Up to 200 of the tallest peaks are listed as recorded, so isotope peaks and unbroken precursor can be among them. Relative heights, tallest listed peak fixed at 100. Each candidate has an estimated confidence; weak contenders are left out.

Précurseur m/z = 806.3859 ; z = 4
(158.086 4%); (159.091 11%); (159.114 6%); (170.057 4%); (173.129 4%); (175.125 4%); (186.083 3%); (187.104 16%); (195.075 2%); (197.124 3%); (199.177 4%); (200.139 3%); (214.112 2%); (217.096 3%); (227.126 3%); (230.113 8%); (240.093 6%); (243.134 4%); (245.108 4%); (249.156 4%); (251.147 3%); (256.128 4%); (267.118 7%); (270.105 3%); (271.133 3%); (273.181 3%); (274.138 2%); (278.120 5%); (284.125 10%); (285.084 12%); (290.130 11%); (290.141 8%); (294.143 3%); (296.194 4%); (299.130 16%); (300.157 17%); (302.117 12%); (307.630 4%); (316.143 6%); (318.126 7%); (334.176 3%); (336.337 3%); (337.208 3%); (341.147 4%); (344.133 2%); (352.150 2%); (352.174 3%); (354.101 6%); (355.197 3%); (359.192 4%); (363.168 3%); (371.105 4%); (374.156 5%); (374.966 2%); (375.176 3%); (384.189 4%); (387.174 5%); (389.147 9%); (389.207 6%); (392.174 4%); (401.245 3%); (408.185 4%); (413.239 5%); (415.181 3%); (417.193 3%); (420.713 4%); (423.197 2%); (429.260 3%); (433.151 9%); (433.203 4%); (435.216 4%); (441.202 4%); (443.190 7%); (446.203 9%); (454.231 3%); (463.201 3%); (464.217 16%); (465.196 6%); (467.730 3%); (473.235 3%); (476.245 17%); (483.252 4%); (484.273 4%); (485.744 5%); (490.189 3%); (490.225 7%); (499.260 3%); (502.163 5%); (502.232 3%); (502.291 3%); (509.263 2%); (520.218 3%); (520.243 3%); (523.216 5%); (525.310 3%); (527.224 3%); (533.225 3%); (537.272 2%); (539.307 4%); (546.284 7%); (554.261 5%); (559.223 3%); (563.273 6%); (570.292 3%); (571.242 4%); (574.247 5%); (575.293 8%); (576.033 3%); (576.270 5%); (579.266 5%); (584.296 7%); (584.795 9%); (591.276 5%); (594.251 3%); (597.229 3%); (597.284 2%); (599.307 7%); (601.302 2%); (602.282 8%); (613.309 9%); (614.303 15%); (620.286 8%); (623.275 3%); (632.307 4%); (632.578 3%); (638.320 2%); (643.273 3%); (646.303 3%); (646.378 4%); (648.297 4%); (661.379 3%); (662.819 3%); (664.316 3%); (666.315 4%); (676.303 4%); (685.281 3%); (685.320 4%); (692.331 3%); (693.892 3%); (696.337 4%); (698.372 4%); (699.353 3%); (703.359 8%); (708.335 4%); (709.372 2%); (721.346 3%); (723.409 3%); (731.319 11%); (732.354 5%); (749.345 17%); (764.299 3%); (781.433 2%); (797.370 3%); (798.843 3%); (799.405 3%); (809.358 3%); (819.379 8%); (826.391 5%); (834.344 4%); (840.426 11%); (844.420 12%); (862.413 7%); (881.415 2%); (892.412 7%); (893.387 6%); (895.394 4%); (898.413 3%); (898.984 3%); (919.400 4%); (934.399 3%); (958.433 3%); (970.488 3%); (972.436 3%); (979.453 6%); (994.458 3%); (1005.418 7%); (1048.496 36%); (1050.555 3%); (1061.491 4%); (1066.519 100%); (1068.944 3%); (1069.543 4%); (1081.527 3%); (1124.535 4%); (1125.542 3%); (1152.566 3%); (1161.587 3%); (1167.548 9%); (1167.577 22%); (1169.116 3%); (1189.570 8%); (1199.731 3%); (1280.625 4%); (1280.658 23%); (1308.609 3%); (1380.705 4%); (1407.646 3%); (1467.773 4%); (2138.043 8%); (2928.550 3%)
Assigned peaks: W immonium (159.091) | b2+ (230.113) | internal EI (243.134) | internal MW-CO (290.130) | y2+ (290.141) | b3-H2O+ (299.130) | internal GEI (300.157) | internal MW (318.126) | internal SFV (334.176) | internal PEN (341.147) | internal QSF (363.168) | internal WDS (389.147) | y3+ (389.207) | internal IADL (413.239) | y7++ (420.713) | internal MWD (433.151) | b4-H2O+ (446.203) | internal PENI (454.231) | b4+ (464.217) | y4+ (476.245) | b5+ (563.273) | y10-H2O++ (575.293) | y10++ (584.296) | y10++ isotope (584.795) | b6-H2O+ (602.282) | y5+ (613.309) | y11-NH3++ (632.307) | y6-NH3+ (709.372) | a7+ (721.346) | b7+ (749.345) | y7+ (840.426) | b8-H2O+ (844.420) | b8+ (862.413) | b10+ (1048.496) | y9+ (1066.519) | b11+ (1161.587) | y10+ (1167.577) | y11+ (1280.658)
Top hit: TQSFVGEIADLYMWDSVLTPENIHSVDR
P(correct): 90%
Modifications: none
Elemental formula: C143H216N36O47S
Calculated monoisotopic mass: 3221.5339 Da
Explained intensity: 40%
Bond coverage: 15 of 27
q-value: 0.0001
Measured neutral mass: 3221.514 Da

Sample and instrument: The specimen is from Rattus norvegicus. The sample: strain: Sprague-Dawley; material: liver tissue. Enzyme used for proteolysis: trypsin. Spectrometer: impact II.